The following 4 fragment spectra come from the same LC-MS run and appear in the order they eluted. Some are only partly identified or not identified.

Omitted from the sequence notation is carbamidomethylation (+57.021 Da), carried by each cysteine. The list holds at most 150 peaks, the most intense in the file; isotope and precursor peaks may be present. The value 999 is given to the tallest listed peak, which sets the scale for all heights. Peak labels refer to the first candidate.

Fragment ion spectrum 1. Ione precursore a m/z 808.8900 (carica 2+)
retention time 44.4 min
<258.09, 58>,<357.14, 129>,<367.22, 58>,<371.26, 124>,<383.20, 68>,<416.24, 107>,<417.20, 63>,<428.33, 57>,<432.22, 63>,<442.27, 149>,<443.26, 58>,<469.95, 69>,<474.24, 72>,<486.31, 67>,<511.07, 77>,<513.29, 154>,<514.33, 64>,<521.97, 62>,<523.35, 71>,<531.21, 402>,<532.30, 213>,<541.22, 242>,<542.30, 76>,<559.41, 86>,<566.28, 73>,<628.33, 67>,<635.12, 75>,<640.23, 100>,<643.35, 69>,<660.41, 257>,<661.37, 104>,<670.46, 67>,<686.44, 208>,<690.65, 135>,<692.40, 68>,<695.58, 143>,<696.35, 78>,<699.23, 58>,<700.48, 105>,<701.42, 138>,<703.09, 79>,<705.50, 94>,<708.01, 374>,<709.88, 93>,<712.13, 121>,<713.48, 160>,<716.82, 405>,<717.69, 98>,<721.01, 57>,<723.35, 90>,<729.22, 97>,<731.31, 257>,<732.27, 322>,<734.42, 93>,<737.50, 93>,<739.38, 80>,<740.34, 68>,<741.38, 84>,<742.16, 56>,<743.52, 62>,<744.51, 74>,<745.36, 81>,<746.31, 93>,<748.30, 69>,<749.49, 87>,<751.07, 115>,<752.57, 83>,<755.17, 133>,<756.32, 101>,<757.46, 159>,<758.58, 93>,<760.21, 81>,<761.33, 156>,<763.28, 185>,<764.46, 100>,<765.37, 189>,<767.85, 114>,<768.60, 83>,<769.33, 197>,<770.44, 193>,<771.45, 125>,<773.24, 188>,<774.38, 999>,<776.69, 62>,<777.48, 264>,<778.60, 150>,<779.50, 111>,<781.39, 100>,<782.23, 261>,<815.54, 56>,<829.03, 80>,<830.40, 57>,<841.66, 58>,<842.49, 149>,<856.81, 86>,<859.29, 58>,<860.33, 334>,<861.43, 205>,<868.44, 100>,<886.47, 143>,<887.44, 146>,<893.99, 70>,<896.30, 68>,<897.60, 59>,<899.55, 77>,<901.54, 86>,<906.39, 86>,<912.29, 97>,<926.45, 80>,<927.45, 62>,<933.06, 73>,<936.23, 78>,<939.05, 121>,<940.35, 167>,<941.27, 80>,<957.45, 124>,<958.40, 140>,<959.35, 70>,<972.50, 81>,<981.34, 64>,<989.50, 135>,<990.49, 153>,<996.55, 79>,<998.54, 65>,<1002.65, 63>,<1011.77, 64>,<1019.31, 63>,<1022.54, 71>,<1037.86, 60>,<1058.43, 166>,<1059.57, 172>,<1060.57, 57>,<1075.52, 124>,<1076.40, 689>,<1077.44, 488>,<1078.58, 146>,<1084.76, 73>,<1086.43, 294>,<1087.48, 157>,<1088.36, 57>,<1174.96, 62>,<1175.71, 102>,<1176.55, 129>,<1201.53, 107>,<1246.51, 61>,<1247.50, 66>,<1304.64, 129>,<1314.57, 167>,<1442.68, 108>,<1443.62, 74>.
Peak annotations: y3+ +LQR 416.24, y4+ +D 531.21, y5+ +E 660.41, y6+ +A 731.31, y7+ +Q[Deamidated] 860.33, y8+ +E 989.50, y9+ +S 1076.40, y11+ +EV 1304.64, y12++ +Q 716.82, b4+ 442.27, b5+ +V 541.22, b6+ +S 628.33, b9+ +EQ[Deamidated]A 957.45, b10+ +E 1086.43, b11+ +D 1201.53, b12+ +L 1314.57, b13+ +Q 1442.68, y12-H2O++ 708.01, b5-H2O+ 523.35, b7-H2O+ 739.38, b8-H2O+ 868.44, b9-NH3+ 940.35, a5+ or y4-H2O+ 513.29, y9-H2O+ or a10+ 1058.43, b4+ isotope 443.26, b5+ isotope 542.30, y5+ isotope 661.37, y7+ isotope 861.43, b9-NH3+ isotope 941.27, y9+ isotope 1077.44, b10+ isotope 1087.48, b13+ isotope 1443.62
Proposed peptides:
1) ALQEVSEQ[Deamidated]AEDLQR (prob. 99%)
Mass error: -2.2 ppm; Organism: Trypanosoma cruzi; Precursor neutral mass: 1615.765 Da

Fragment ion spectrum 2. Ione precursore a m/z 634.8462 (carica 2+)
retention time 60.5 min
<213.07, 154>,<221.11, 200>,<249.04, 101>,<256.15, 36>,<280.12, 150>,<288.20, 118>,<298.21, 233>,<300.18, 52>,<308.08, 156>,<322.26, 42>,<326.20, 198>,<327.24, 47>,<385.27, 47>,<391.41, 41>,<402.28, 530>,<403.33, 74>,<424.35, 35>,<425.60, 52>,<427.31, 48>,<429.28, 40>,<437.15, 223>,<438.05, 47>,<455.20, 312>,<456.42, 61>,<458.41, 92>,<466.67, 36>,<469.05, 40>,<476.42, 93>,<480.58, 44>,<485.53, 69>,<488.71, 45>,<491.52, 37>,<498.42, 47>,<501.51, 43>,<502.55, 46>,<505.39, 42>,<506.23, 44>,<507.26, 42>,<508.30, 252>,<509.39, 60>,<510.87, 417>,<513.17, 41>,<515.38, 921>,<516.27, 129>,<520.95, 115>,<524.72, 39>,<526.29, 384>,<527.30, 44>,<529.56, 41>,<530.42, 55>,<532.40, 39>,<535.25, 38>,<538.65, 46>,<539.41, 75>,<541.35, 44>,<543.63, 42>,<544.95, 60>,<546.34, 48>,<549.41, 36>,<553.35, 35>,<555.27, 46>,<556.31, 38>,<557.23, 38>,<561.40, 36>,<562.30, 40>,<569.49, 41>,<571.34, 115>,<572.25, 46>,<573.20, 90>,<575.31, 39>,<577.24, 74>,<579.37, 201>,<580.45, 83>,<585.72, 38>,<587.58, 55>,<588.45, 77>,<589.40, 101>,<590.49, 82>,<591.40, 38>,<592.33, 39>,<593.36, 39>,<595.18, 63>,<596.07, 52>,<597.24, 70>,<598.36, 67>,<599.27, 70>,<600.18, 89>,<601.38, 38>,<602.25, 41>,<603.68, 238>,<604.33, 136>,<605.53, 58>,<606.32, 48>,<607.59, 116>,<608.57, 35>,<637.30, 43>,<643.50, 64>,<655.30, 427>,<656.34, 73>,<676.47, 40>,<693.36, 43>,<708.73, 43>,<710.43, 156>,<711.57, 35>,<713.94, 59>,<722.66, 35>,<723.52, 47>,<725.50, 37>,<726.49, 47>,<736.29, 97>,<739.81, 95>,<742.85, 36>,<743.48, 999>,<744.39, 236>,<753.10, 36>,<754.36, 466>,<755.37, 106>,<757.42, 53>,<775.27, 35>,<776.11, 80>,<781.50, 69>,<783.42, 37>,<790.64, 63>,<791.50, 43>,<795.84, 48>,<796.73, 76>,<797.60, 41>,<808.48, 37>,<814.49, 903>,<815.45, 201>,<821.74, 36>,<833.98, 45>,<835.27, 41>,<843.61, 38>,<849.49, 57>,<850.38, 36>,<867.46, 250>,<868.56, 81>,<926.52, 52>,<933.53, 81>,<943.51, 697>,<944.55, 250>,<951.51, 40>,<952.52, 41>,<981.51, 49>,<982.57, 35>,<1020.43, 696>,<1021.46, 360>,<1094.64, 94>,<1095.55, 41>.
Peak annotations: y2+ +LR 288.20, y3+ +N 402.28, y4+ +I 515.38, y6+ +EV 743.48, y7+ +A 814.49, y8+ +E 943.51, b2+ +[Delta:H(2)C(2)]-EG 213.07, b3+ +I 326.20, b4+ +E 455.20, b5+ +A 526.29, b6+ +E 655.30, b7+ +V 754.36, b8+ +I 867.46, b9+ +N 981.51, b10+ +L 1094.64, y3-NH3+ 385.27, y8-NH3+ 926.52, b3-H2O+ 308.08, b4-H2O+ 437.15, b5-H2O+ 508.30, b6-H2O+ 637.30, b7-H2O+ 736.29, b8-H2O+ 849.49, a3+ 298.21, y3+ isotope 403.33, b4-H2O+ isotope 438.05, b5-H2O+ isotope 509.39, y4+ isotope 516.27, b5+ isotope 527.30, b6+ isotope 656.34, y6+ isotope 744.39, b7+ isotope 755.37, y7+ isotope 815.45, b8-H2O+ isotope 850.38, b8+ isotope 868.56, y8+ isotope 944.55, b9+ isotope 982.57
Proposed peptides:
1) [Delta:H(2)C(2)]-EGIEAEVINLR (prob. 90%)
Mass error: +0.5 ppm; Organism: Trypanosoma cruzi; Precursor neutral mass: 1267.678 Da

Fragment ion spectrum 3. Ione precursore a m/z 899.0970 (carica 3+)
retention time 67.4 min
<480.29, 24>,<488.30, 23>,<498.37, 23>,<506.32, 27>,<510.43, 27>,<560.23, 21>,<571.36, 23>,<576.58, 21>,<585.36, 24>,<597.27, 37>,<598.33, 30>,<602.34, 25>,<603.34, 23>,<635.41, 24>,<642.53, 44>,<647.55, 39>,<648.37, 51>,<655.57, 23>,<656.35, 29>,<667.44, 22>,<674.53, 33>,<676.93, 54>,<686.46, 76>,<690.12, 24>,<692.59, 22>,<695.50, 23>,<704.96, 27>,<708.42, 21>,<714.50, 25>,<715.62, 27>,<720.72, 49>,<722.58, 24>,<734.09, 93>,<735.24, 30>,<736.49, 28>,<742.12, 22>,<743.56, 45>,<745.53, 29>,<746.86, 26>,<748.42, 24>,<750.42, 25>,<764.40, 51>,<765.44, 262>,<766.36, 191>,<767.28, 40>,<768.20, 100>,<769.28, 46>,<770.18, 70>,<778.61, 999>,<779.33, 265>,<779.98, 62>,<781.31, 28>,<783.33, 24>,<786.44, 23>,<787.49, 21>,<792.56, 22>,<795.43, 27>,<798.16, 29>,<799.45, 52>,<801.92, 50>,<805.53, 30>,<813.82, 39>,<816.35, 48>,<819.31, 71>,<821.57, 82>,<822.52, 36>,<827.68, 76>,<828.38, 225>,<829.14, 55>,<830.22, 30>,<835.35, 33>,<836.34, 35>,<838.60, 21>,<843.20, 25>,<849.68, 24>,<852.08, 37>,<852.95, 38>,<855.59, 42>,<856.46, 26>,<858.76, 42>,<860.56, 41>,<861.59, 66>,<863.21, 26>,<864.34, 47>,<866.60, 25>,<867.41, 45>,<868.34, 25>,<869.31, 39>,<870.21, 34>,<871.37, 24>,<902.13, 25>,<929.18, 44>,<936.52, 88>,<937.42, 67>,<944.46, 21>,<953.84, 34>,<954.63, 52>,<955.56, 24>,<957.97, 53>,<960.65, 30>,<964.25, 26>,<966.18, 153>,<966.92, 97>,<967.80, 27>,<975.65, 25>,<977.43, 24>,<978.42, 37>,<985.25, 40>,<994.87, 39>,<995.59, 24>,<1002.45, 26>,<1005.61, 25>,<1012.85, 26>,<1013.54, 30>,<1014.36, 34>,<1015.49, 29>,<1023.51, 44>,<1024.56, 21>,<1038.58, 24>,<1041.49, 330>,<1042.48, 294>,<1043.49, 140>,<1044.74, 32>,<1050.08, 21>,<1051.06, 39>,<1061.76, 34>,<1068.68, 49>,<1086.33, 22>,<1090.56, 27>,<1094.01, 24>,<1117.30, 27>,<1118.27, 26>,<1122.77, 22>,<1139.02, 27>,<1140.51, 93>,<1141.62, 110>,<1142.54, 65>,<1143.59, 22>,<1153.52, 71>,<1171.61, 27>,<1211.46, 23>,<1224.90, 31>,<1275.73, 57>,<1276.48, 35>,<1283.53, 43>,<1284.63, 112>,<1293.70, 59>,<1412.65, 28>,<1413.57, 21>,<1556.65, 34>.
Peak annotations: y5+ 597.27, y7+ +PA 765.44, y10+ +VFE 1140.51, y13+ +SNA 1412.65, b11+ 1283.53, b14++ +SNA 778.61, b17++ +VFE 966.18, b8-H2O+ 936.52, b13-H2O++ 734.09, y15++ or b15++ 828.38, y9+ or b9+ 1041.49, y13+ isotope 1413.57
Proposed peptides:
1) [Delta:H(2)C(2)]-AYHEQLSVSEISNAVFEPASMMTK (prob. 75%)
Precursor neutral mass: 2694.269 Da

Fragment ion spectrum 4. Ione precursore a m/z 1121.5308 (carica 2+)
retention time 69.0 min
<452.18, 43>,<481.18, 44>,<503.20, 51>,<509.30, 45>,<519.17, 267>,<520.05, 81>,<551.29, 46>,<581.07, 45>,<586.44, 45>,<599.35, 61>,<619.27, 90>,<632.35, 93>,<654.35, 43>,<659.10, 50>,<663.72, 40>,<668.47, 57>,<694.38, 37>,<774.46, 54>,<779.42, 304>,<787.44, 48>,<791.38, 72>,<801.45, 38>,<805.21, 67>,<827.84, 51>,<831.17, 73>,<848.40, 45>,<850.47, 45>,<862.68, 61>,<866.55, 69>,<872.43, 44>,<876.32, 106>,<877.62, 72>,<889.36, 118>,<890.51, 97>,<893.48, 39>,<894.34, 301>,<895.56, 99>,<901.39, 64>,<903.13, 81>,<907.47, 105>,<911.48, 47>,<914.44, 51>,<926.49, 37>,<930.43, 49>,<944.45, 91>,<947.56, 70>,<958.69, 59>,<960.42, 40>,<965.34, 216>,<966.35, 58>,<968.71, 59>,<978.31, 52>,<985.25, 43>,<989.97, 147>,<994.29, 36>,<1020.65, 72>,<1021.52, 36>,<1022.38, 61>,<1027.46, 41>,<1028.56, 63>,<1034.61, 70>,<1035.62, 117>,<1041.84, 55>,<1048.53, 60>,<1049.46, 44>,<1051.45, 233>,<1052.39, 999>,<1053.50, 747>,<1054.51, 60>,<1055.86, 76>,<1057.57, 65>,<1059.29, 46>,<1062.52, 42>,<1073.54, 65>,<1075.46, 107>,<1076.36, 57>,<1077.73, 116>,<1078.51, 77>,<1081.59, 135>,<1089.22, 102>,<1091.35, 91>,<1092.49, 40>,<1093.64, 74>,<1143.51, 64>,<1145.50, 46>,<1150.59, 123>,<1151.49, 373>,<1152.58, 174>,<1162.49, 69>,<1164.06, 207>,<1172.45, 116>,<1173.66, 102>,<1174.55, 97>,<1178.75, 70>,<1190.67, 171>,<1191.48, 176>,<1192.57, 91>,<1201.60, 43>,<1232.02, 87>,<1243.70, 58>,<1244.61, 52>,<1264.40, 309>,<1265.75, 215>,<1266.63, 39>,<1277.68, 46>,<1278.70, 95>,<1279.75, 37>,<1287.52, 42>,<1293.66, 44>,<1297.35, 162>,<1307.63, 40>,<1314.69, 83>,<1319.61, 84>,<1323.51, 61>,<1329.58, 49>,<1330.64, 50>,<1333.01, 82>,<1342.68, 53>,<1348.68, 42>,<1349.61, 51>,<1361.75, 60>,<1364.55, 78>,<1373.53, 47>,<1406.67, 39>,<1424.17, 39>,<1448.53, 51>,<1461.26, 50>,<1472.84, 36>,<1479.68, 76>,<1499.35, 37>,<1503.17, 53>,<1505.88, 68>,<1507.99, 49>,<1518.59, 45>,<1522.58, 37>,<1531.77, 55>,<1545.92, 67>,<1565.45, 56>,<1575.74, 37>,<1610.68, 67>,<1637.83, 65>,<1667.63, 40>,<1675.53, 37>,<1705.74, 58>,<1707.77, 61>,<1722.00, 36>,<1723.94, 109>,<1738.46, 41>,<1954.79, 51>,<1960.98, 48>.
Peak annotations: y4+ 519.17, y5+ +I 632.35, y6+ +F 779.42, y7+ +D 894.34, y8+ +A 965.34, y9+ +S 1052.39, y10+ +V 1151.49, y11+ +L 1264.40, y13+ +EE 1522.58, b9+ 978.31, b10+ +L 1091.35, b11+ +V 1190.67, b12+ +S 1277.68, b13+ +A 1348.68, b15+ +DF 1610.68, b16+ +I 1723.94, y7-H2O+ 876.32, b9-H2O+ 960.42, b10-H2O+ 1073.54, b11-H2O+ 1172.45, b13-H2O+ 1330.64, b16-H2O+ 1705.74, y4+ isotope 520.05, y8+ isotope 966.35, y9+ isotope 1053.50, b10+ isotope 1092.49, y10+ isotope 1152.58
Proposed peptides:
1) GILGYTDEELVSADFINDN[Deamidated]R (prob. 55%)
2) GILGYTDEELVSADFIN[Deamidated]DNR (prob. 35%)
Precursor neutral mass: 2241.047 Da

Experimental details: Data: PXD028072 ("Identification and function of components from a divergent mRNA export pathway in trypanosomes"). The sample analysed here came from Trypanosoma cruzi Dm28c. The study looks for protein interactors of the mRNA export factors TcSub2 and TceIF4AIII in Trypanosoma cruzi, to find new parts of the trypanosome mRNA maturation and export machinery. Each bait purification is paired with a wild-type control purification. Sample details: strain: Dm28c; genotype: wild type. The enzyme used for digestion was trypsin. Acquisition was done on LTQ Orbitrap XL ETD. Expect fragment mass errors of up to 0.5 m/z.